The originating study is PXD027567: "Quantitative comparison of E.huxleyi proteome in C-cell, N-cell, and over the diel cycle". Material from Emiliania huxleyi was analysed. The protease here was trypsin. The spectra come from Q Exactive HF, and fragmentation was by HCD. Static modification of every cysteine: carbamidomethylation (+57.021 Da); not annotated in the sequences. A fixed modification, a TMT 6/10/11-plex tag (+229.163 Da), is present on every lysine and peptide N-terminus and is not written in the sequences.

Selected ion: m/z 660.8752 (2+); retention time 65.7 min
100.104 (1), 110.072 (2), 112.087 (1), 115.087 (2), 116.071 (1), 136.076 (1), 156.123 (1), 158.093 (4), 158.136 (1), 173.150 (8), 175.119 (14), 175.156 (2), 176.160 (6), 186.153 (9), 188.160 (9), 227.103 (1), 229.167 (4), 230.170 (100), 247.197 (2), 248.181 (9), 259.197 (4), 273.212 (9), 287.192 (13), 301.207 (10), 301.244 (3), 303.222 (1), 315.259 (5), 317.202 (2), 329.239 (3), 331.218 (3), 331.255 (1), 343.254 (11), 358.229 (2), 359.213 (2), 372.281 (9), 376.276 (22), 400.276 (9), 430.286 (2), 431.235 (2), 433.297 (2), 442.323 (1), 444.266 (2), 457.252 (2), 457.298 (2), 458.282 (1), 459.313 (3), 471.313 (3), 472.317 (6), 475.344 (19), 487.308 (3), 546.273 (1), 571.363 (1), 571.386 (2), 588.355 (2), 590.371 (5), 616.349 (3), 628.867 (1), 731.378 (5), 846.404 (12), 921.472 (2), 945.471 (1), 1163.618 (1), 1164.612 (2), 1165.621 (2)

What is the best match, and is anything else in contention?
GLSEDDVK (confident, 99%)

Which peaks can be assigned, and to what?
[(230.170, "tag ion"), (376.276, "y_1+"), (475.344, "y_2+"), (287.192, "b_1+"), (846.404, "b_6+"), (400.276, "b_2+"), (372.281, "a_2+"), (731.378, "b_5+"), (590.371, "y_3+"), (259.197, "a_1+"), (616.349, "b_4+"), (487.308, "b_3+"), (459.313, "a_3+"), (588.355, "a_4+"), (921.472, "y_6+"), (945.471, "b_7+")]

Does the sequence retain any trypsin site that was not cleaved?
None were missed.

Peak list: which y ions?
y1, y2, y3 and y6.

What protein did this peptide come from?
Cell division cycle protein 48 (EMIHUDRAFT_461250, R1E8X3), residues 127 to 134 (other genes whose proteins hold it: 1).

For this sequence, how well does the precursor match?
The error is +1.5 ppm, given a calculated m/z of 660.8742.